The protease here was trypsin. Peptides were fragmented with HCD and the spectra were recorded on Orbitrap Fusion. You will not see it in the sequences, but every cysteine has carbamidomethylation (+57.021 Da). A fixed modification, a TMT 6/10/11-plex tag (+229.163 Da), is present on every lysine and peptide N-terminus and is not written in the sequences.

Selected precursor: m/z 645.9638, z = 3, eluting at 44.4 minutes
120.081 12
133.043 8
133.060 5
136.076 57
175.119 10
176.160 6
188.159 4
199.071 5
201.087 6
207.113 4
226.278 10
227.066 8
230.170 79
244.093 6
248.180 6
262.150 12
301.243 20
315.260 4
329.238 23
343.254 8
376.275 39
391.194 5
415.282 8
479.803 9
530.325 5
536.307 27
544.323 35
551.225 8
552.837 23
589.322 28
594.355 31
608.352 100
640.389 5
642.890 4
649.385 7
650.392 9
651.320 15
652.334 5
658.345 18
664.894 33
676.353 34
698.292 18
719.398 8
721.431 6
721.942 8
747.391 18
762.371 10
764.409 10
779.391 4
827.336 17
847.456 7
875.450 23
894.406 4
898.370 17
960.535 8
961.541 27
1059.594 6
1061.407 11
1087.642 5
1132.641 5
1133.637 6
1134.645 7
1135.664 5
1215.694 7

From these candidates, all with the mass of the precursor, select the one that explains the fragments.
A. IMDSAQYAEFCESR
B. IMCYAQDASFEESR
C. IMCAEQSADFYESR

A fits best. Number of matched b and y ions: 12 for A, 4 for B and 4 for C.

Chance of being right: 99%
Identified fragments: y1 = 175.119; y2 = 262.150; y3 = 391.194; y4 = 551.225; y5 = 698.292; y6 = 827.336; y7 = 898.370; b1 = 343.254; b3 = 589.322; b4 = 676.353; b5 = 747.391; b6 = 875.450; b4-H2O = 658.345; a1 = 315.260; a5 = 719.398; a6 = 847.456; imm. F = 120.081; imm. C(cam) = 133.043; imm. Y = 136.076; whole tag = 230.170